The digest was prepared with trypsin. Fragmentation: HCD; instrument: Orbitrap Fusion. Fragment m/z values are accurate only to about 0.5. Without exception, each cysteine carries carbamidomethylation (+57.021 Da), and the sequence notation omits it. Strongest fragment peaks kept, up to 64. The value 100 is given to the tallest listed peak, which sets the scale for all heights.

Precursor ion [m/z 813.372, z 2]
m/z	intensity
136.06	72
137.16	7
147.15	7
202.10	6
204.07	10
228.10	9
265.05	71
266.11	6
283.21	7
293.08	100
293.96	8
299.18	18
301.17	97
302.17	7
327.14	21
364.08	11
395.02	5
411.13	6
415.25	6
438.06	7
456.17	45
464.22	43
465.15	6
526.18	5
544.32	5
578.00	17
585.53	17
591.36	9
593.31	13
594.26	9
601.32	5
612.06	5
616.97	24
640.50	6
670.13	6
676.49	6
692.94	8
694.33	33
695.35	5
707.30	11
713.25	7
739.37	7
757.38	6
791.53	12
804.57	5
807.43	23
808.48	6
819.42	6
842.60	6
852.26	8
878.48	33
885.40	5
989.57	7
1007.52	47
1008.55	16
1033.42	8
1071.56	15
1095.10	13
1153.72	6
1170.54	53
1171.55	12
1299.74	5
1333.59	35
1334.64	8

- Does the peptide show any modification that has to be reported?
  No modifications to list.

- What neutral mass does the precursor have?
  The neutral mass is 1624.729 Da, from (m/z − 1.00728) × 2.

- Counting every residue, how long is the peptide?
  13 residues in total.

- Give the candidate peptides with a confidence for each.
  1. YEYYEALTEYPGK (99%)

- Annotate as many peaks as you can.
  147.15  y1
204.07  y2
301.17  y3
464.22  y4
593.31  y5
694.33  y6
807.43  y7
878.48  y8
1007.52  y9
1170.54  y10
1333.59  y11
293.08  b2
456.17  b3
819.42  b6
1033.42  b8
283.21  y3-H2O
989.57  y9-H2O
438.06  b3-H2O
601.32  b4-H2O
265.05  a2
591.36  a4
804.57  p-H2O++
465.15  y4 M+1
695.35  y6 M+1
808.48  y7 M+1
1008.55  y9 M+1
1171.55  y10 M+1
1334.64  y11 M+1

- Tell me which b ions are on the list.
  b2, b3, b6 and b8.

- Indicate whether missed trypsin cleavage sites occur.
  No site was missed.

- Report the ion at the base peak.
  Peak at m/z 293.08, assigned b2: the first 2 residues (YE), charge 1+.

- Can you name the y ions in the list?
  y1, y2, y3, y4, y5, y6, y7, y8, y9, y10 and y11.